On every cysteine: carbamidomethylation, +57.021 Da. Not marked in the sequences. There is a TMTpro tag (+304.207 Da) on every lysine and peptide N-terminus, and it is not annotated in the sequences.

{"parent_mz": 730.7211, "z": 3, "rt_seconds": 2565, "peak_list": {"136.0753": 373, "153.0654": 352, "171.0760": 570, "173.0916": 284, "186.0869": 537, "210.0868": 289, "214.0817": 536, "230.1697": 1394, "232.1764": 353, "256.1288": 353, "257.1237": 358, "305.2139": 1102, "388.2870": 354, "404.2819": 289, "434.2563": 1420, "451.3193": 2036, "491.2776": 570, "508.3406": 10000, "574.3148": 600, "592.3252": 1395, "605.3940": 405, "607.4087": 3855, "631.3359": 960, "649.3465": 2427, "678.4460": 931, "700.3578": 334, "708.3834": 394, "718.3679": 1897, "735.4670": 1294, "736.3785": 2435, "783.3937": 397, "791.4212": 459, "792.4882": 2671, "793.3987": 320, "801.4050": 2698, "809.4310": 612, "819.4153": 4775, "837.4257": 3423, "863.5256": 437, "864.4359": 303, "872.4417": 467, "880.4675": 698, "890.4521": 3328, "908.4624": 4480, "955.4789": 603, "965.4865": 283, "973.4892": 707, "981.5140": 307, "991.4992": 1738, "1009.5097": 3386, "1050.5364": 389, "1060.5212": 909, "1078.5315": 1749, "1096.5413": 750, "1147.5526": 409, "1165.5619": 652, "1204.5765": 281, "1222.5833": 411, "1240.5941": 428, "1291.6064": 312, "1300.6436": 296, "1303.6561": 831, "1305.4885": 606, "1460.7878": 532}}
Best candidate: EGTGSTATSSGSAGGAVGK 99%
Bonds covered: 17 of 18
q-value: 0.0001
Precursor neutral mass: 2189.141 Da
Order not fixed by the main ion series: S10-G11
Fragment annotation: 451.32 = y1, 508.34 = y2, 607.41 = y3, 678.45 = y4, 735.47 = y5, 792.49 = y6, 863.53 = y7, 434.26 = b1, 491.28 = b2, 592.33 = b3, 649.35 = b4, 736.38 = b5, 837.43 = b6, 908.46 = b7, 1009.51 = b8, 1096.54 = b9, 1240.59 = b11, 574.31 = b3-H2O, 631.34 = b4-H2O, 718.37 = b5-H2O, 819.42 = b6-H2O, 890.45 = b7-H2O, 991.50 = b8-H2O, 1078.53 = b9-H2O, 1165.56 = b10-H2O, 1222.58 = b11-H2O, 708.38 = a5, 809.43 = a6, 880.47 = a7, 981.51 = a8, 173.09 = TA internal, 186.09 = AGG internal, 257.12 = AGGA internal, 305.21 = whole tag

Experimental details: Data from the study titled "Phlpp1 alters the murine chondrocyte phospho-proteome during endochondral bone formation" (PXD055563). Species sampled: Mus musculus. Recorded for this sample: material: chondrocytes; extract: total protein (unenriched); fraction: 10. Proteolysis was carried out with trypsin. Data were collected on Orbitrap Fusion Lumos.